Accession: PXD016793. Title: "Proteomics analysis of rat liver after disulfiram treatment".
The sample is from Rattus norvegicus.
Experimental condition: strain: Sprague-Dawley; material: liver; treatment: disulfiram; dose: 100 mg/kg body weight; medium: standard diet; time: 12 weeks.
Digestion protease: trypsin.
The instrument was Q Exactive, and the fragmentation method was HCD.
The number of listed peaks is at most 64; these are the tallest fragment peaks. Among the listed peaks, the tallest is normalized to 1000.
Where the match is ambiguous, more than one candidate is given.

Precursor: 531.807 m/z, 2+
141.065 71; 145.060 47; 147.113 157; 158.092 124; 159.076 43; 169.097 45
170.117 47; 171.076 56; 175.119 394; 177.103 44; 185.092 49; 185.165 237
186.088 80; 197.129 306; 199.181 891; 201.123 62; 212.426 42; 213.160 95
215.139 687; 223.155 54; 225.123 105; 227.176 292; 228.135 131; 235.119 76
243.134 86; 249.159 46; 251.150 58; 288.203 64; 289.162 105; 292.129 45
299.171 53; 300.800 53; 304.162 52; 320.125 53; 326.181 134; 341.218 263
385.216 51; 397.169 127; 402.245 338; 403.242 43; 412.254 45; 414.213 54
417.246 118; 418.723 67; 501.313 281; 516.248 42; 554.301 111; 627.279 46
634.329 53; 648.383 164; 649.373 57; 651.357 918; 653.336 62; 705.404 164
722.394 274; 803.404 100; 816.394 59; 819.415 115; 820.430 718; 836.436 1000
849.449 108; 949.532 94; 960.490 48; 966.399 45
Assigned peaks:
m/z 158.09: y(1)-NH3
m/z 169.10: int(AP)
m/z 175.12: y(1)
m/z 186.09: int(NA)
m/z 199.18: a(2)
m/z 215.14: int(LE-CO)
m/z 223.16: int(HL-CO)
m/z 225.12: int(LE-H2O)
m/z 227.18: b(2)
m/z 228.14: int(IN)
m/z 235.12: int(PH)
m/z 243.13: int(LE)
m/z 251.15: int(HL)
m/z 299.17: int(INA)
m/z 304.16: y(2)
m/z 326.18: y(5)++
m/z 341.22: b(3)
m/z 412.25: b(4)
m/z 417.25: y(3)
m/z 418.72: y(7)++
m/z 554.30: y(4)
m/z 634.33: y(5)-NH3
m/z 651.36: y(5)
m/z 722.39: y(6)
m/z 819.42: y(7)-NH3
m/z 836.44: y(7)
Potential peptides:
* LINAPHLER, very strong, 99%
Mods: none
Matched intensity: 60%
Bond coverage: 7 of 8
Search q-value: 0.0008
Measured neutral mass: 1061.599 Da
Specificity: one end was not made by the enzyme
Residues whose order the peaks leave open: none